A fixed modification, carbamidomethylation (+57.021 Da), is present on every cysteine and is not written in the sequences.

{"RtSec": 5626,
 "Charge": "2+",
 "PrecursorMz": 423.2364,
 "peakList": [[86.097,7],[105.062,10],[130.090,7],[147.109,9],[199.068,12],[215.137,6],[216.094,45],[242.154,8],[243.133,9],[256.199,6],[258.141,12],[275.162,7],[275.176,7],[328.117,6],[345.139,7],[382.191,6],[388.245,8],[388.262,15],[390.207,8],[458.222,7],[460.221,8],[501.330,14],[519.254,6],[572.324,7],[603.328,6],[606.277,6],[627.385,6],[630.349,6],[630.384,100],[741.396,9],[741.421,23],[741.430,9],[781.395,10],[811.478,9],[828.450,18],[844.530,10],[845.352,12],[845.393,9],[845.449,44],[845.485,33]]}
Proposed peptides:
1. SQEILQK 45%
2. SQELIQK 45%
Fragment matches, taking the likeliest candidate:
86.10	L/I immonium
199.07	b(2)-NH3
215.14	EI-CO internal
216.09	b(2)
243.13	EI internal
258.14	y(2)-NH3
275.18	y(2)
328.12	b(3)-NH3
345.14	b(3)
388.26	y(3)
458.22	b(4)
501.33	y(4)
630.38	y(5)
741.42	y(6)-NH3

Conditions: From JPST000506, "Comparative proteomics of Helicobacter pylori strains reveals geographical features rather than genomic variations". The sample: organism: Helicobacter pylori. The proteins had been digested by trypsin.